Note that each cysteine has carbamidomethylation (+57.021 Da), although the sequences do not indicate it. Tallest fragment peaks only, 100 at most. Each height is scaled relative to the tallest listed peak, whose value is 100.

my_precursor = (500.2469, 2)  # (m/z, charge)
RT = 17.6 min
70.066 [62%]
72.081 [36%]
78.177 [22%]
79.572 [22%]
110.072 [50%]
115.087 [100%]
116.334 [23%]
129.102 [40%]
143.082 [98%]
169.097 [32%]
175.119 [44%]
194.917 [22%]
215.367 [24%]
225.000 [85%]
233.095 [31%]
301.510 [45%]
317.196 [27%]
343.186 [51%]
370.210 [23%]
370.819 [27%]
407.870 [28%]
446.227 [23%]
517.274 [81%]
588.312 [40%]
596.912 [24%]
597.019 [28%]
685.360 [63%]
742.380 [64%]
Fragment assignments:
175.119 y1 +R
317.196 y3 +AA
517.274 y5 +AE
588.312 y6 +A
685.360 y7 +P
343.186 y7²⁺
742.380 y8 +G
143.082 b2 +AA
115.087 a2
169.097 internal-PA
70.066 immonium P
Possible peptides:
* AADGPAAEAAR: 99%
Formula: C40H66N14O16; Calculated mass: 998.4781 Da; Intensity explained: 54%; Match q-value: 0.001; Organism: Streptomyces peucetius

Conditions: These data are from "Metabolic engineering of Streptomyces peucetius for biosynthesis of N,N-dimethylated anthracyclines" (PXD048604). The material is from Streptomyces peucetius subsp. caesius. Digest: trypsin. Acquisition details: instrument Q Exactive HF, fragmentation HCD.